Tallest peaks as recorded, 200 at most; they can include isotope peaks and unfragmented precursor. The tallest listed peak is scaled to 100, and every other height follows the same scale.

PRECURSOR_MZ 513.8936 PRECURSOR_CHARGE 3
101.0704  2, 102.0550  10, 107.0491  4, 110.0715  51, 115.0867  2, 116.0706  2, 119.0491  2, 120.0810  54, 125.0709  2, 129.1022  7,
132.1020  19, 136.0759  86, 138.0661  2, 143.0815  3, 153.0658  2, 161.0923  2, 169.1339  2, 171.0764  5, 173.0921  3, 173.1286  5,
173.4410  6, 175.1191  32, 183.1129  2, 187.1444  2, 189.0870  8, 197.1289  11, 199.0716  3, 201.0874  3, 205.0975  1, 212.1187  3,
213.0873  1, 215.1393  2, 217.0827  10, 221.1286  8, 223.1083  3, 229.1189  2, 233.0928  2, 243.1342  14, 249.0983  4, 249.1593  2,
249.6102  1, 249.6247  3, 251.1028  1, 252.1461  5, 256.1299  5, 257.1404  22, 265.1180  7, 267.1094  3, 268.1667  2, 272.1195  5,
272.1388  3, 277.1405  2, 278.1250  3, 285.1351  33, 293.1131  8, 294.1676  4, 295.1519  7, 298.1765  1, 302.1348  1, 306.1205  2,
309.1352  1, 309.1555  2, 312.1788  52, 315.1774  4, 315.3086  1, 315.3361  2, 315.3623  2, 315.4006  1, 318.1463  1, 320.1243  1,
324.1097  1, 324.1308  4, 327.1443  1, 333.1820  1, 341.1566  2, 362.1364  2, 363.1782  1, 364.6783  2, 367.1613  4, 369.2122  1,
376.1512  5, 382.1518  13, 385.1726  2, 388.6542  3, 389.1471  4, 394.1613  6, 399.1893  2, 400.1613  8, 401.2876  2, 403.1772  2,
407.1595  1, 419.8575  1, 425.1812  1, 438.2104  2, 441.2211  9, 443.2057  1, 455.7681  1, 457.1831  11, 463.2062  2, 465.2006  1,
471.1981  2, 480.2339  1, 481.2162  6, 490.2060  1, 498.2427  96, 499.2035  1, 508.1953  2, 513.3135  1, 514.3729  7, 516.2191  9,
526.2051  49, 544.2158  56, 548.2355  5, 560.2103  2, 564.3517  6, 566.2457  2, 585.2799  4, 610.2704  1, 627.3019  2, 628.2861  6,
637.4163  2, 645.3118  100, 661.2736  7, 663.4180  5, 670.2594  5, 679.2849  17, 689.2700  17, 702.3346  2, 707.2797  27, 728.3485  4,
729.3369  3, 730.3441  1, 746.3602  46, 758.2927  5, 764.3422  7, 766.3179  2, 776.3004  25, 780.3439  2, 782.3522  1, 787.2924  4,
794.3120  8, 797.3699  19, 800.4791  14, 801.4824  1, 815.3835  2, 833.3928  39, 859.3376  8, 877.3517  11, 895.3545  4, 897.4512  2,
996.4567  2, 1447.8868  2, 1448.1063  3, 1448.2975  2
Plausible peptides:
- HFDGSYSTFGEHR (prob. 0.99)
Mods: none | Elemental formula: C68H90N20O22 | Error: +3.3 ppm | Explained intensity: 74% | Backbone bonds with an ion: 11 of 12 | Protein: Alpha-2-macroglobulin (A2M, Q7SIH1) | Measured neutral mass: 1538.659 Da | Order not shown by the fragments: H1-F2
Labelled peaks:
175.1191 → y1 +R
312.1788 → y2 +H
441.2211 → y3 +E
498.2427 → y4 +G
249.6247 → y4 2+
645.3118 → y5 +F
746.3602 → y6 +T
833.3928 → y7 +S
996.4567 → y8 +Y
285.1351 → b2 +HF
400.1613 → b3 +D
457.1831 → b4 +G
544.2158 → b5 +S
707.2797 → b6 +Y
794.3120 → b7 +S
895.3545 → b8 +T
294.1676 → y2-H2O
295.1519 → y2-NH3
480.2339 → y4-H2O
481.2162 → y4-NH3
627.3019 → y5-H2O
628.2861 → y5-NH3
728.3485 → y6-H2O
729.3369 → y6-NH3
364.6783 → y6-H2O 2+
815.3835 → y7-H2O
382.1518 → b3-H2O
526.2051 → b5-H2O
689.2700 → b6-H2O
776.3004 → b7-H2O
388.6542 → b7-H2O 2+
877.3517 → b8-H2O
257.1404 → a2
516.2191 → a5
679.2849 → a6
766.3179 → a7
161.0923 → int. ST-CO
171.0764 → int. ST-H2O
189.0870 → int. ST
205.0975 → int. FG
223.1083 → int. SY-CO
233.0928 → int. SY-H2O
249.0983 → int. EH-H2O
251.1028 → int. SY
267.1094 → int. EH
306.1205 → int. GEH-H2O
320.1243 → int. FDG
324.1308 → int. GEH
407.1595 → int. FDGS
471.1981 → int. FGEH
102.0550 → E immonium
110.0715 → H immonium
120.0810 → F immonium
136.0759 → Y immonium
730.3441 → y6-NH3 13C

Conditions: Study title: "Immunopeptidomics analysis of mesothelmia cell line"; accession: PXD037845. The sample material stems from Homo sapiens. The experiment did not involve protease digestion of the sample. Measured on Orbitrap Fusion.